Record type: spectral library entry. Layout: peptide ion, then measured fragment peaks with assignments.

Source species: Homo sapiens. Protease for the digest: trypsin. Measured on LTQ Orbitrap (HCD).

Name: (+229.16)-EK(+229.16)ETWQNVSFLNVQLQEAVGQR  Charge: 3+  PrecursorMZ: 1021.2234
110.071;3971
120.081;2426 Imm-F
136.076;1499
147.059;713
157.134;685
158.093;644 y1-NH3
169.134;1015
171.489;620
175.119;2870 y1
175.156;719
183.150;623
188.160;1044
227.430;684
228.135;704 int. LN
230.171;10000 intact tag
232.141;2001
248.181;3784
343.255;1144
359.214;748 b1
360.200;652 y3
376.276;4452
423.262;901 b3^2
447.314;1281
459.235;797
473.329;1498
473.785;905 b4^2
489.361;2154
506.776;597
530.304;1137 y5
548.360;635
552.828;1758
563.295;600
566.823;1164 b5^2
604.386;944
616.857;1657
630.854;3237 b6^2
659.353;636 y6
662.410;1057
665.368;746
665.867;947
673.876;581
687.875;6417 b7^2
722.408;1594
737.409;1047 b8^2
771.920;2695 b9-H2O^2
780.925;2009 b9^2
787.409;1119 y7
800.508;1394
840.965;626
845.453;684 b10-H2O^2
845.956;804 b10-NH3^2
900.487;1409 y8
1011.529;695 y9-NH3
1028.547;1765 y9
1127.621;1307 y10
1132.631;754 b5
1241.659;1679 y11
1260.683;668 b6
1355.739;688
1364.709;607
1374.730;814 b7
1502.800;758
1588.850;1695 y14
2887.256;1025
Probability correct: 0.99

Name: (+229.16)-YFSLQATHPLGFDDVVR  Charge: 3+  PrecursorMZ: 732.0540
110.071;10000 Imm-H
116.071;249
120.081;1278 Imm-F
136.076;839 Imm-Y
158.093;473 y1-NH3
175.119;2087 y1
175.156;228
176.160;242
183.149;1263 int. PL-CO
188.160;300
199.108;293
211.119;274 int. TH-CO
211.145;495 int. PL
212.103;213
230.171;3638 intact tag
235.120;389 int. HP
239.115;241 int. TH
248.181;1519
257.162;284 y2-NH3
262.151;292
268.166;429 int. PLG
301.244;217
329.239;235
330.193;266
343.255;410
361.707;252
365.240;291 a1
373.257;1377 y3
376.276;777
393.234;864 b1
433.299;220
435.152;267 int. GFDD
472.296;378
488.283;1174 y4
515.318;392
530.264;365 int. PLGFD
540.303;851 b2
591.373;284
609.325;684 b3-H2O
619.366;448
627.335;2283 b3
645.288;493 int. PLGFDD
678.381;576
692.915;292
712.424;440 a4
722.407;405 b4-H2O
740.419;1932 b4
750.380;213 y6
757.446;414
807.401;1516 y7
840.485;466 a5
868.478;2324 b5
920.486;1077 y8
939.515;1505 b6
996.538;401
999.527;245 y9-H2O
1000.516;233 y9-NH3
1012.570;267 a7
1017.538;3733 y9
1022.552;728 b7-H2O
1040.563;894 b7
1154.597;272 y10
1303.664;246
1304.673;349
Probability correct: 0.99

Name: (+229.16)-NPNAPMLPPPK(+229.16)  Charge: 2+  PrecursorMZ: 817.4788
110.071;577
136.076;416
158.093;360
171.236;336
173.150;889
175.119;935
175.157;689
186.154;444
188.160;1165
195.113;514 int. PP
212.104;756 int. PN
229.101;737 int. PM
230.171;10000 intact tag
248.181;828
273.212;766
283.140;1085 int. PNA
289.207;865
299.192;329
301.208;1251
313.678;309
316.219;1280 a1
317.203;2766
344.214;5216 b1
362.203;484
376.276;3266 y1
402.292;1323
414.292;712
430.287;1565
439.237;323 int. PMLP
463.307;1168
473.329;4254 y2
507.276;560
511.235;375 int. PNAPM
527.316;456 a3
555.309;2288 b3
570.382;4252 y3
596.323;426
598.352;1625 a4
609.346;1488
624.318;306 int. PNAPML
626.347;3247 b4
649.370;1024
667.435;6596 y4
700.429;310
718.439;380
723.398;488 b5
744.413;512
750.418;1046
772.408;1476
826.444;820 a6
854.440;2488 b6
863.506;592
885.492;648
905.448;312
939.529;868 a7
967.523;1569 b7
1008.611;315 y7
1026.572;708
1081.575;463
1205.631;361
1219.597;350
1475.753;550
1476.761;818
1477.771;960
Probability correct: 0.99